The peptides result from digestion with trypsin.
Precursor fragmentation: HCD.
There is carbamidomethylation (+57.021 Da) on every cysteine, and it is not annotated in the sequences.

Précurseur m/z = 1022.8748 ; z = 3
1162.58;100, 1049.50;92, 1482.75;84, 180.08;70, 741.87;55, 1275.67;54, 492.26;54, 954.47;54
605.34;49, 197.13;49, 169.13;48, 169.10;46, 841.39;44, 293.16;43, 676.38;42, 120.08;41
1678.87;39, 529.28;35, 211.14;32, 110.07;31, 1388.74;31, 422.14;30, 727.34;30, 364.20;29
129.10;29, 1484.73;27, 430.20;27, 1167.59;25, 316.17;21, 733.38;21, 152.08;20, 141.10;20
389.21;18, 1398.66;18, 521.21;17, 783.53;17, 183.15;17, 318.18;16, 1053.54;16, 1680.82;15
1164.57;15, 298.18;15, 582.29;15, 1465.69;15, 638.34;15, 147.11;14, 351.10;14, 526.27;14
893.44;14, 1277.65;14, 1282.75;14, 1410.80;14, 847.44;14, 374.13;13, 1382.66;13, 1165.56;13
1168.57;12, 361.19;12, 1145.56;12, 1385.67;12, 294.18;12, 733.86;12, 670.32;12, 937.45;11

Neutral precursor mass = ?
Evaluating 3 × (m/z − 1.00728) gives 3065.603 Da.

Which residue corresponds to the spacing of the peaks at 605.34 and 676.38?
The gap amounts to 71.04; the matching residue is alanine (A) at residue mass 71.04.

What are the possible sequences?
[+42.0106]-HIAQLAGNSDLILPVPAFNVINGGSHAGNK, 99%

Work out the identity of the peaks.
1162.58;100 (b11), 1049.50;92 (b10), 1482.75;84 (y15), 180.08;70 (b1), 741.87;55 (y15++), 1275.67;54 (b12), 492.26;54 (b4), 954.47;54 (y10)
605.34;49 (b5), 197.13;49 (PV internal), 169.13;48 (PV-CO internal), 169.10;46 (PA internal), 841.39;44 (y9), 293.16;43 (b2), 676.38;42 (b6), 120.08;41 (immonium F)
1678.87;39 (y17), 529.28;35 (PAFNV internal), 211.14;32 (LP internal), 110.07;31 (immonium H), 1388.74;31 (b13), 422.14;30 (none), 727.34;30 (y8), 364.20;29 (b3)
129.10;29 (y1-H2O), 1484.73;27 (none), 430.20;27 (PAFN internal), 1167.59;25 (y12), 316.17;21 (PAF internal), 733.38;21 (none), 152.08;20 (a1), 141.10;20 (PA-CO internal)
389.21;18 (y4), 1398.66;18 (none), 521.21;17 (none), 783.53;17 (none), 183.15;17 (LP-CO internal), 318.18;16 (y3), 1053.54;16 (y11), 1680.82;15 (none)
1164.57;15 (none), 298.18;15 (none), 582.29;15 (none), 1465.69;15 (y15-NH3), 638.34;15 (b12++), 147.11;14 (y1), 351.10;14 (none), 526.27;14 (y5)
893.44;14 (none), 1277.65;14 (none), 1282.75;14 (none), 1410.80;14 (none), 847.44;14 (b8), 374.13;13 (GNSD internal), 1382.66;13 (none), 1165.56;13 (none)
1168.57;12 (none), 361.19;12 (FNV internal), 1145.56;12 (b11-NH3), 1385.67;12 (y14), 294.18;12 (PVP internal), 733.86;12 (none), 670.32;12 (y7), 937.45;11 (y10-NH3)

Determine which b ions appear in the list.
b1, b2, b3, b4, b5, b6, b8, b10, b11, b12 and b13.